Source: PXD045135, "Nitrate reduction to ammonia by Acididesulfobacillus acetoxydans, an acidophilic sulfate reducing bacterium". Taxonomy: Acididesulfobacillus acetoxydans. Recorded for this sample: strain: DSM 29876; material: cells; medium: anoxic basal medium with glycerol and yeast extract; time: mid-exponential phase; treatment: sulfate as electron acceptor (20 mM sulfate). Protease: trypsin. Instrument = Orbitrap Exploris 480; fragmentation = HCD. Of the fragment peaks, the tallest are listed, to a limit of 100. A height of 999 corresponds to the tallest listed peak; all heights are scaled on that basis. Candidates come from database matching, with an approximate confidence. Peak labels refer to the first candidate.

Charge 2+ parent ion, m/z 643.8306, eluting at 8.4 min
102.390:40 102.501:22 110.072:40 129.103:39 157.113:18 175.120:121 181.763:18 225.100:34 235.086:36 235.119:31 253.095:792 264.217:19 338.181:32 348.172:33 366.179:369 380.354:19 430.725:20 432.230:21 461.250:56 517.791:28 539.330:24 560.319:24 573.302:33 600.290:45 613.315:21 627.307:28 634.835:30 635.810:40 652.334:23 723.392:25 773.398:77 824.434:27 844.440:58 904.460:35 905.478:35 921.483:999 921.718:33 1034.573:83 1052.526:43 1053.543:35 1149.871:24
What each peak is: y1 = 175.120 | y4 = 432.230 | y5 = 560.319 | y6 = 723.392 | y7 = 824.434 | y8 = 921.483 | y8++ = 461.250 | y9 = 1034.573 | y9++ = 517.791 | b2 = 253.095 | b3 = 366.179 | y8-NH3 = 904.460 | b2-H2O = 235.086 | b3-H2O = 348.172 | a2 = 225.100 | a3 = 338.181 | precursor-H2O++ = 634.835 | imm(H) = 110.072
Interpretation: DHIPTYKAADR
Confidence: 0.99
Modifications: none | Formula: C56H87N17O18 | Theoretical neutral mass: 1285.6415 Da | Explained intensity: 79% | Bonds covered: 7 of 10 | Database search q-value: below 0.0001 | Protein match: Leucine dehydrogenase (DEACI_2530, A0A8S0WGR4) | Measured neutral mass: 1285.647 Da | Residues whose order the peaks leave open: D1-H2, A8-D10